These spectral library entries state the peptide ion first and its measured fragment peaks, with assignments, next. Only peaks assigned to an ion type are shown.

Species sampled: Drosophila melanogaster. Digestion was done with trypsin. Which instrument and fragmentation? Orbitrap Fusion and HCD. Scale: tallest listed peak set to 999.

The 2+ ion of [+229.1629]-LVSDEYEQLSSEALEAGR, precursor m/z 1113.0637
136.075 185 immonium Y
175.119 237 y1
230.169 999 cleaved tag
232.140 88 y2
303.177 279 y3
315.259 362 a1
343.253 706 b1
442.323 334 b2
529.353 102 b3
616.339 147 y6
644.382 366 b4
745.428 86 a5
773.424 205 b5
936.487 183 b6
1065.526 203 b7
1160.592 157 y11
1193.590 125 b8
1194.592 170 b8 isotope
1581.740 94 y14
1783.811 104 y16
1882.852 95 y17
Estimated probability: 99%

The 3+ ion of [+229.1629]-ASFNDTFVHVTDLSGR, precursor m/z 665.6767
110.071 999 immonium H
112.087 54 immonium R-NH3
120.081 865 immonium F
158.092 98 y1-NH3
175.119 138 y1
189.087 35 int DT-CO
201.123 39 int VT
209.139 261 int VH-CO
215.114 58 y2-NH3
217.082 38 int DT
230.170 288 cleaved tag
237.134 229 int VH
273.212 37 a1
301.207 82 b1
302.146 83 y3-NH3
316.150 45 int VTD
319.172 61 y3
388.239 163 b2
432.256 420 y4
433.727 35 y8-H2O 2+
442.733 90 y8 2+
453.209 54 int HVTD
507.315 56 a3
535.308 150 b3
547.282 84 y5
648.330 447 y6
649.351 172 b4
729.389 34 y7-H2O
747.398 473 y7
764.377 671 b5
837.429 80 a6
847.414 194 b6-H2O
865.424 490 b6
884.457 349 y8
983.525 97 y9
984.497 168 a7
994.481 50 b7-H2O
1012.493 354 b7
1083.567 39 a8
1111.561 187 b8
1130.591 48 y10
Estimated probability: 99%